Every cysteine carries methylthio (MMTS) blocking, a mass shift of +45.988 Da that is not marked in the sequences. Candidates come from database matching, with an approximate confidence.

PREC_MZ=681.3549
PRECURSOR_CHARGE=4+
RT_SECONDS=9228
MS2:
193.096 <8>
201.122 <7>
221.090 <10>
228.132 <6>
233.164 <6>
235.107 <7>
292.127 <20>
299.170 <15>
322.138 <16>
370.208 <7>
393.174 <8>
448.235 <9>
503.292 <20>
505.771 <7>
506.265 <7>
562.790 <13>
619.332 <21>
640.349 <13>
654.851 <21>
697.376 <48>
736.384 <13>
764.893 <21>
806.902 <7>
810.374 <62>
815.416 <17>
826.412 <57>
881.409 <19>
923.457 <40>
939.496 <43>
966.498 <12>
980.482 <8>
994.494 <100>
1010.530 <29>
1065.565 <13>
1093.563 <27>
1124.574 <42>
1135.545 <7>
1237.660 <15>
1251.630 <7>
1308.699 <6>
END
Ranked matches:
1. LFDRYDIAVTGYALNALEGHSQLR - high, 99%
Mods: none
Mass error: +1.1 ppm
Backbone bonds with an ion: 15 of 23
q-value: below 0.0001
Protein's organism: Saccharomyces cerevisiae
Residues the ladder does not order: L1-D6, S21-R24
Peak identities:
- 193.096: internal GY-CO
- 201.122: internal VT
- 221.090: internal GY
- 228.132: internal LN
- 233.164: a2
- 235.107: internal YA
- 292.127: internal GYA
- 299.170: internal ALN
- 322.138: internal TGY
- 370.208: internal ALNA
- 393.174: internal TGYA
- 503.292: y4
- 505.771: y9²⁺
- 562.790: y10²⁺
- 619.332: y11²⁺
- 640.349: y5
- 654.851: y12²⁺
- 697.376: y6
- 736.384: y13²⁺
- 764.893: y14²⁺
- 806.902: y15-NH3²⁺
- 810.374: b6
- 815.416: y15²⁺
- 826.412: y7
- 923.457: b7
- 939.496: y8
- 966.498: a8
- 994.494: b8
- 1010.530: y9
- 1065.565: a9
- 1093.563: b9
- 1124.574: y10
- 1237.660: y11
- 1251.630: b11
- 1308.699: y12

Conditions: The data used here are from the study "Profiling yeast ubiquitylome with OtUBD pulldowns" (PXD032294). Derived from Saccharomyces cerevisiae. The sample: material: whole cell lysate, affinity pulldown eluate; medium: YPD; time: mid-exponential phase. The proteins underwent trypsin digestion. Acquired on Q Exactive.